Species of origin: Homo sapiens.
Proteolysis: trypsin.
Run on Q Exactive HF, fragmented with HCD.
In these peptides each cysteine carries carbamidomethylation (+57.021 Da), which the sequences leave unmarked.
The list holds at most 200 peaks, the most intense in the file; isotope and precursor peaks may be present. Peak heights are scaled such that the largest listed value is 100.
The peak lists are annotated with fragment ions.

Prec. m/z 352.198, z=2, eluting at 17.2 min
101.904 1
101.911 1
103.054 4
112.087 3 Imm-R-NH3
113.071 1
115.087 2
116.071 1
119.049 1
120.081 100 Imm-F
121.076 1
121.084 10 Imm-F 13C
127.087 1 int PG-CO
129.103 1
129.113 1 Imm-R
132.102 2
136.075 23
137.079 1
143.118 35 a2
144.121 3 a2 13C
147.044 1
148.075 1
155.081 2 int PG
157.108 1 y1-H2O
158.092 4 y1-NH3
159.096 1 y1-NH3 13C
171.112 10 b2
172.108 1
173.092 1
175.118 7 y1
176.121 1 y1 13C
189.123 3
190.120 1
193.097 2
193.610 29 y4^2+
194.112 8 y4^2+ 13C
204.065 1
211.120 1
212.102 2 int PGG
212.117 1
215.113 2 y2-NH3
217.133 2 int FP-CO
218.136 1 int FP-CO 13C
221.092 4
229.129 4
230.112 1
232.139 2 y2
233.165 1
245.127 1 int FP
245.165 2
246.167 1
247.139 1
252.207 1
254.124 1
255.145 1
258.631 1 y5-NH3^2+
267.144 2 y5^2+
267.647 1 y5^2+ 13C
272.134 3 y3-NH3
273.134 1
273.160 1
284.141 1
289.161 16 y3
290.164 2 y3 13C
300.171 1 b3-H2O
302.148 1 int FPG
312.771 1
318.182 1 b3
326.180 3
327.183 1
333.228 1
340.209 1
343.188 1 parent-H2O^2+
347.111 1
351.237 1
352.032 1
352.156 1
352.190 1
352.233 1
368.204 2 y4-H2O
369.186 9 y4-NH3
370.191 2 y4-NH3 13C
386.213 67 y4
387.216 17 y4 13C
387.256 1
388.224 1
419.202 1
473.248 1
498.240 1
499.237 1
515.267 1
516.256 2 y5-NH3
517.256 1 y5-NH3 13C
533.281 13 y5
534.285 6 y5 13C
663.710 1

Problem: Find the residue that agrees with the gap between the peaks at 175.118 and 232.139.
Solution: gap=57.021; residue=glycine (G); residue mass=57.021

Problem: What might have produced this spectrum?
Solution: {"GLFPGGR": "near certain, 98%"}

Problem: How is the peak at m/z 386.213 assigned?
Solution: At m/z 386.213 the ion is y4, which denotes the last 4 residues (PGGR), charge 1+.